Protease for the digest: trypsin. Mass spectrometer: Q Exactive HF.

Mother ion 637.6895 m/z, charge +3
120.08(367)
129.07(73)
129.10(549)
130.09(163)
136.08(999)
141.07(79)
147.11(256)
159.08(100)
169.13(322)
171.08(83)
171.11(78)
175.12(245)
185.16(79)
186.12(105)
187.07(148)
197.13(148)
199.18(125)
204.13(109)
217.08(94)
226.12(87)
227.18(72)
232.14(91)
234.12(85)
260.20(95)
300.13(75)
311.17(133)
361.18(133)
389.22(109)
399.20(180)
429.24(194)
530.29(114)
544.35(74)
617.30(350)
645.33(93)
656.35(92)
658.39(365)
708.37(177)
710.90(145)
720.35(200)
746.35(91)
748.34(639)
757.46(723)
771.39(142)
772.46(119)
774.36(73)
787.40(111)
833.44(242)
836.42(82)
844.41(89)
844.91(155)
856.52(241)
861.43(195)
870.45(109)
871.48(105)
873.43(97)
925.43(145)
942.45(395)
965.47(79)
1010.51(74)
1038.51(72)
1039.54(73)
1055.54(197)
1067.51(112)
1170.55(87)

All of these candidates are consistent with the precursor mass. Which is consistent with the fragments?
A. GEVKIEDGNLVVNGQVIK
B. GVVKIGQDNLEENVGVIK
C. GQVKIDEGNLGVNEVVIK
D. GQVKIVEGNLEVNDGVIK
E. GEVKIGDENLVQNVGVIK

Choice A, GEVKIEDGNLVVNGQVIK. b and y ions matched in the spectrum: 11 for A, 2 for B, 2 for C, 2 for D and 7 for E.

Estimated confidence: near certain
Matched peaks:
y7 757.46
y1-H2O 129.10
b9 942.45
y6 658.39
y1 147.11
y8 856.52
b10 1055.54
internal VNGQ 399.20
y1-NH3 130.09
b2 187.07
b9-NH3 925.43
b7 771.39
a2 159.08
y2 260.20
b6 656.35
internal NGQ 300.13
y5 544.35
b10-NH3 1038.51